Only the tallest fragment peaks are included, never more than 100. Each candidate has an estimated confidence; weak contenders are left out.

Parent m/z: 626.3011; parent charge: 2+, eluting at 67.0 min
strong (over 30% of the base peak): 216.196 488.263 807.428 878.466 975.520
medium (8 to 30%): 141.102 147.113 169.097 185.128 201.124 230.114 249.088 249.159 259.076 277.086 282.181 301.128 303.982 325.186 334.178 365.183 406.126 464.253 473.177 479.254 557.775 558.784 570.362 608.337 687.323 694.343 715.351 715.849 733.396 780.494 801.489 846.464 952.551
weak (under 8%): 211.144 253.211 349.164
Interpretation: M[Oxidation]EELMNVLEK
Certainty: 90%
Alternative assignments: -
Mods: oxidation on M1
Theoretical neutral mass: 1250.5887 Da
Error: -0.8 ppm
Share of listed intensity explained: 29%
Organism: Danio rerio
Residues whose order the peaks leave open: M1-E2, M5-E9
Peak assignments:
- y1, 147.113
- a2, 249.088
- b2-H2O, 259.076
- b2, 277.086
- b3, 406.126
- y8-H2O++, 479.254
- y8++, 488.263
- y6, 733.396
- y8, 975.520
Another precursor seems to contribute: GGYPALTEVMSK/2 at m/z 626.82, with y3 365.183, y4 464.253, y6 694.343, y7 807.428, y8 878.466

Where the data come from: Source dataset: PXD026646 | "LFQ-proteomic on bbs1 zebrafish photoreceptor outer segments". The biological material was derived from Danio rerio. Conditions of this sample: material: photoreceptor outer segments (retina); genotype: bbs1 knockout; time: adult, 5 months; extract: sucrose gradient enriched outer segments. Peptides were generated by digestion with trypsin. Spectra were acquired by HCD fragmentation; the instrument was Q Exactive HF.